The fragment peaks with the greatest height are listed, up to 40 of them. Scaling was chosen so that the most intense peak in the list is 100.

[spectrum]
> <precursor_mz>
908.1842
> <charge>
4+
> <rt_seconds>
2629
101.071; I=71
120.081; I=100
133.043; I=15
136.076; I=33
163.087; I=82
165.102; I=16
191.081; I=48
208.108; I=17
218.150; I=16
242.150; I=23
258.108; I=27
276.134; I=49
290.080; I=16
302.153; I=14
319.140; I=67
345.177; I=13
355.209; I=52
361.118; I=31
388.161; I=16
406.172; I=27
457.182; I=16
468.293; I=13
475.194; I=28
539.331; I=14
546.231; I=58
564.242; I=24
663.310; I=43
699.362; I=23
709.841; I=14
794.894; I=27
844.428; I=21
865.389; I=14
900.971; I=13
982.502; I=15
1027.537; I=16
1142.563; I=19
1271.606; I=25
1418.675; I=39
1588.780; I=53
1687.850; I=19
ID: [+43.0058]-FQSSAVMALQEAC[+57.0215]EAYLVGLFEDTNLC[+57.0215]AIHAK
Confidence: 99%
Modified residues: carbamylation on the N-terminus, carbamidomethylation on C13 and carbamidomethylation on C27 | Error: +2.1 ppm
Fragment ions: {"y2": 218.150, "y3": 355.209, "y4": 468.293, "y5": 539.331, "y6": 699.362, "y9": 1027.537, "y10": 1142.563, "y11": 1271.606, "y12": 1418.675, "y12++": 709.841, "y14": 1588.780, "y14++": 794.894, "y15": 1687.850, "y15++": 844.428, "y16++": 900.971, "y17++": 982.502, "b1": 191.081, "b2": 319.140, "b3": 406.172, "b5": 564.242, "b6": 663.310, "b8": 865.389, "b3-H2O": 388.161, "b4-H2O": 475.194, "b5-H2O": 546.231, "a1": 163.087, "LQ internal": 242.150, "QE internal": 258.108, "C[+57.0215]E internal": 290.080, "AVM internal": 302.153, "SSAV internal": 345.177, "EAC[+57.0215] internal": 361.118, "Imm-Q": 101.071, "Imm-F": 120.081, "Imm-C(cam)": 133.043, "Imm-Y": 136.076}

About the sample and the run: The sample is from Homo sapiens. Sample details: material: blood plasma; clinical group: obesity; extract: undepleted plasma digest. Proteolytic enzyme: trypsin. The data were collected using HCD fragmentation.